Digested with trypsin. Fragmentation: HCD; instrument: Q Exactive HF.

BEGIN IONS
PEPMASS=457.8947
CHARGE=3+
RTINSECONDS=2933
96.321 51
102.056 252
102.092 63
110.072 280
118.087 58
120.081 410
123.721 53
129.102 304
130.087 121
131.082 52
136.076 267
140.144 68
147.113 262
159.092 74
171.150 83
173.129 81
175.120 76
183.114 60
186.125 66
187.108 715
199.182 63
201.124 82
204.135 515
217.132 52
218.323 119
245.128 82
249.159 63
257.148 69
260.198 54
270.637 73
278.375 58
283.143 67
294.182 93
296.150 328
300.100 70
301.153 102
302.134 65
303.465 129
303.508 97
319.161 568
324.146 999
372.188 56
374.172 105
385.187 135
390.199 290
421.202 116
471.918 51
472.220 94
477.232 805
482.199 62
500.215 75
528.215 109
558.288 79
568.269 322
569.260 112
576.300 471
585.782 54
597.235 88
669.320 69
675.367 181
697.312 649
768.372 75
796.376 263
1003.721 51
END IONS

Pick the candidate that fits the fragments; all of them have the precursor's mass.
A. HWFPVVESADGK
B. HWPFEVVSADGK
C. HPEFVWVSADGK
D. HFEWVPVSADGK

Answer: B (HWPFEVVSADGK). Matched b and y ion counts: 7 for A, 12 for B, 7 for C and 7 for D.

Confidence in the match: high, 99%
Matched peaks: immonium E = 102.06, immonium H = 110.07, immonium F = 120.08, y1-18 = 129.10, y1-17 = 130.09, y1 = 147.11, immonium W = 159.09, y2-18 = 186.13, y2-17 = 187.11, y2 = 204.14, int(PF-28) = 217.13, int(PF) = 245.13, a2 = 296.15, y3-18 = 301.15, y3-17 = 302.13, y3 = 319.16, b2 = 324.15, y4-18 = 372.19, int(PFE) = 374.17, y4 = 390.20, b3 = 421.20, y5 = 477.23, y6-18 = 558.29, b4 = 568.27, y6 = 576.30, a5 = 669.32, y7 = 675.37, b5 = 697.31, b6 = 796.38